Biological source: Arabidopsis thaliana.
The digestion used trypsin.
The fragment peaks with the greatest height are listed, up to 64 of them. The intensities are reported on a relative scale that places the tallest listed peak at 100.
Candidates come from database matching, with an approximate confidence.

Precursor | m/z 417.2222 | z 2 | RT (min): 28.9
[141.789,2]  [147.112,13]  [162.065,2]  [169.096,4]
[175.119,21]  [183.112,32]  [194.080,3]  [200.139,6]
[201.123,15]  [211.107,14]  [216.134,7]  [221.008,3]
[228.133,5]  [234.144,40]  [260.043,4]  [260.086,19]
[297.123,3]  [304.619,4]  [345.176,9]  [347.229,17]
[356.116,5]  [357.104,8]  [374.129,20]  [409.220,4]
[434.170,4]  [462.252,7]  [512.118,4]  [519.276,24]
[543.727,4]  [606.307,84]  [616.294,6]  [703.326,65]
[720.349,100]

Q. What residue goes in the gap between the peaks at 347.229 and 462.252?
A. Here the gap is 115.023, a match for aspartate (D) with its residue mass of 115.027.

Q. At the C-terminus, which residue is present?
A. Lysine, written K.

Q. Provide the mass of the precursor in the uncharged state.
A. Neutral mass: 832.430 Da; formula: (m/z − 1.00728) × 2.

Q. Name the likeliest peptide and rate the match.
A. LNSGDISK
Conf.: 99%

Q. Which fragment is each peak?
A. y7+ (720.349) | y6+ (606.307) | y7-NH3+ (703.326) | y2+ (234.144) | int. IS-H2O (183.112) | y5+ (519.276) | int. NSGD (374.129) | int. SGD (260.086) | y3+ (347.229) | int. IS (201.123) | b2-NH3+ (211.107) | y1+ (147.112) | y4+ (462.252) | y2-H2O+ (216.134) | a2+ (200.139) | b2+ (228.133)

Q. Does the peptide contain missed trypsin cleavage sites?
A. Missed sites: 0.